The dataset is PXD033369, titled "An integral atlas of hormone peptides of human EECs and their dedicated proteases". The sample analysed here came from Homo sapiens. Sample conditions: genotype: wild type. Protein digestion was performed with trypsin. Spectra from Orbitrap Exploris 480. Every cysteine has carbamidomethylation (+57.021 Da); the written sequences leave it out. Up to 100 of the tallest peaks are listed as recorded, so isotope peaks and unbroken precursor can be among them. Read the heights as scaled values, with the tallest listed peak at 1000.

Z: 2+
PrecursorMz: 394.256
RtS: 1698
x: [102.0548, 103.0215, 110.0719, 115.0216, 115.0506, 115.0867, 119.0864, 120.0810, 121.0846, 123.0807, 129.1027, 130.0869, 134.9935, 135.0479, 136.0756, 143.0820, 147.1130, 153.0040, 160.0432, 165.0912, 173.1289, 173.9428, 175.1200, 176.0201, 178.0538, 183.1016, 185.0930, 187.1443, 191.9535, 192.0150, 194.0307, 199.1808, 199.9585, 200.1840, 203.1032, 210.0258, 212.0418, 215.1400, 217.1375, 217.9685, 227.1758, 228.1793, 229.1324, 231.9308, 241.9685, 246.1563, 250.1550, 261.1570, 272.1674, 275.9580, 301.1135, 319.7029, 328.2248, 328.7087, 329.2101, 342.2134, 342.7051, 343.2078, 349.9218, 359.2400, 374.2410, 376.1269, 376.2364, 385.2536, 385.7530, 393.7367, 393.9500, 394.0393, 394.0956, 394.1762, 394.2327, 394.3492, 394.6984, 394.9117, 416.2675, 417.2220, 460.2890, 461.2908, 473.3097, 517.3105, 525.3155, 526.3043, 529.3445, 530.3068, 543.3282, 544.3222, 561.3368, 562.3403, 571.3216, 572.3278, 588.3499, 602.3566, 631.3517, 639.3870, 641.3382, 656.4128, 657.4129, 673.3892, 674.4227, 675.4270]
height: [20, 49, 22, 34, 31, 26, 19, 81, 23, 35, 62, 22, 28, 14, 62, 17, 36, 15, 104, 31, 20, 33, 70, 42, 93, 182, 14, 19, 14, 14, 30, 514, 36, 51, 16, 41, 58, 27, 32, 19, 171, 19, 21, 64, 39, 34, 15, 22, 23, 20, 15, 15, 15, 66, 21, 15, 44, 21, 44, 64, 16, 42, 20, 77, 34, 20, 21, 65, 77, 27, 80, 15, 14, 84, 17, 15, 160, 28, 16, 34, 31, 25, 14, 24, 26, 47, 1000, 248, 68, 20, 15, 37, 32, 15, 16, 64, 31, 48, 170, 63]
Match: LLTTIAR
Estimated confidence: near certain, 99%
Mods: none; Calculated monoisotopic mass: 786.4963 Da; Cleavages seen: 6 of 6; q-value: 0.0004; Measured neutral mass: 786.497 Da; Order taken from the database: none
Peak annotations: 175.1200 [y1] | 185.0930 [int TT-H2O] | 187.1443 [int LT-CO] | 199.1808 [a2] | 200.1840 [a2 iso1] | 203.1032 [int TT] | 215.1400 [int LT] | 227.1758 [b2] | 228.1793 [b2 iso1] | 229.1324 [y2-NH3] | 246.1563 [y2] | 272.1674 [y5-H2O++] | 328.2248 [b3] | 328.7087 [y6-H2O++] | 329.2101 [y6-H2O++ iso1] | 342.2134 [y3-NH3] | 359.2400 [y3] | 385.2536 [p-H2O++] | 385.7530 [p-H2O++ iso1] | 460.2890 [y4] | 461.2908 [y4 iso1] | 543.3282 [y5-H2O] | 561.3368 [y5] | 562.3403 [y5 iso1] | 656.4128 [y6-H2O] | 657.4129 [y6-H2O iso1] | 674.4227 [y6] | 675.4270 [y6 iso1]